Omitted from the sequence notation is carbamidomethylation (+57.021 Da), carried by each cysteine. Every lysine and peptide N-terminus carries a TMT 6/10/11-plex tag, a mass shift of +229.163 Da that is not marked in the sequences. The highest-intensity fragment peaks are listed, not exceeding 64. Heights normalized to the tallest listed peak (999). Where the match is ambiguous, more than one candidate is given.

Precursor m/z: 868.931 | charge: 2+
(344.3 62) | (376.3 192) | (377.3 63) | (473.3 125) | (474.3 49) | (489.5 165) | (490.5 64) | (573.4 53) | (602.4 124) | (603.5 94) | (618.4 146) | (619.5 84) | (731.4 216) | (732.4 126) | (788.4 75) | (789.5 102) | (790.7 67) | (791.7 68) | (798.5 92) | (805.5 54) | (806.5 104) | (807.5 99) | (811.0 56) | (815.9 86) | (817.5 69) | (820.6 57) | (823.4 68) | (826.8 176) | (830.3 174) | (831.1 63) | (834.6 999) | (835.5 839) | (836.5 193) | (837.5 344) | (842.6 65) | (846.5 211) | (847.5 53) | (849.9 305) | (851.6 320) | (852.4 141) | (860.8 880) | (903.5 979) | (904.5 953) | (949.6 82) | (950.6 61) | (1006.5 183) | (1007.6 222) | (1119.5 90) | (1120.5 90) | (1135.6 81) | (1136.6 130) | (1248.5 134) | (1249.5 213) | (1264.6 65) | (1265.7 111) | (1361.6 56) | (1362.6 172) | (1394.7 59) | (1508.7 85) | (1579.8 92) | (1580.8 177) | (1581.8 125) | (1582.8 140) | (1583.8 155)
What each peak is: y1 (376.3); y2 (489.5); y3 (618.4); y5 (834.6); y6 (949.6); y7 (1006.5); y8 (1135.6); y9 (1264.6); b1 (344.3); b2 (473.3); b3 (602.4); b4 (731.4); b5 (788.4); b6 (903.5); b8 (1119.5); b9 (1248.5); b10 (1361.6); y5-NH3 (817.5); y1 iso1 (377.3); b2 iso1 (474.3); y2 iso1 (490.5); b4 iso1 (732.4); y6 iso1 (950.6)
Best candidate: NEEEGN(+0.98)SEEIK, confident
PTMs: deamidation on N6
Chemical formula: C66[13C]8H119N15[15N]2O30
Calculated monoisotopic mass: 1735.8518 Da
Explained intensity: 36%
Bond coverage: 9 of 10
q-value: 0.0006
Species: Homo sapiens
Neutral mass: 1735.847 Da
Order taken from the database: S7-E8

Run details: The sample is from Homo sapiens. Cleaved with trypsin. Setup: Orbitrap Fusion Lumos, CID. MS2 resolution: low (0.5 m/z tolerance).